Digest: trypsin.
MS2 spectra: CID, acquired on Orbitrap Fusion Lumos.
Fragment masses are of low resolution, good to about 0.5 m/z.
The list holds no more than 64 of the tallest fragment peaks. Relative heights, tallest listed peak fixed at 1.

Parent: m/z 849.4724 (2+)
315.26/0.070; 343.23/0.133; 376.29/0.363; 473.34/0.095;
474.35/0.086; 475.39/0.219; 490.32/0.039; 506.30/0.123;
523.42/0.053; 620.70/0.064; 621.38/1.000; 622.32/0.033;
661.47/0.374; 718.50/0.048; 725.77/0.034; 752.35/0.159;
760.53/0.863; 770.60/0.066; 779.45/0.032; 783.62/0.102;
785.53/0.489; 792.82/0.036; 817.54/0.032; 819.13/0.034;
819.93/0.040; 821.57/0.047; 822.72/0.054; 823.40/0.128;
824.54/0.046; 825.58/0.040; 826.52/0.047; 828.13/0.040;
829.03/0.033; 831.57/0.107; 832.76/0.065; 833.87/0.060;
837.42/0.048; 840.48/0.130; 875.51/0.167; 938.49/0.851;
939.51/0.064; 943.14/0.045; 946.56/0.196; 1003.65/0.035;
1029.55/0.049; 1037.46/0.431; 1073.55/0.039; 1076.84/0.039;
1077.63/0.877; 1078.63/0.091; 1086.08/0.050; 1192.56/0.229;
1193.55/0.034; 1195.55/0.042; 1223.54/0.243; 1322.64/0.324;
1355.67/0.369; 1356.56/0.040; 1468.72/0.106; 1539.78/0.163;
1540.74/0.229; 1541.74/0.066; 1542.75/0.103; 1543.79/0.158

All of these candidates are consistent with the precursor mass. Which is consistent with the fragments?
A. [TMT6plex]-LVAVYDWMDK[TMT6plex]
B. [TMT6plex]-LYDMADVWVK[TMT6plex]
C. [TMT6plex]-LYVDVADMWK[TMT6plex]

Pick B, [TMT6plex]-LYDMADVWVK[TMT6plex]. Count of matched b and y ions: 7 for A, 19 for B and 7 for C.

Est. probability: 99%
Peaks accounted for: y1 at 376.29, y2 at 475.39, y3 at 661.47, y4 at 760.53, y5 at 875.51, y6 at 946.56, y7 at 1077.63, y8 at 1192.56, y9 at 1355.67, b1 at 343.23, b2 at 506.30, b3 at 621.38, b4 at 752.35, b5 at 823.40, b6 at 938.49, b7 at 1037.46, b8 at 1223.54, b9 at 1322.64, a1 at 315.26, a8 at 1195.55, precursor-H2O^2 at 840.48, b3 iso1 at 622.32, b5 iso1 at 824.54, b6 iso1 at 939.51, y7 iso1 at 1078.63, y8 iso1 at 1193.55, y9 iso1 at 1356.56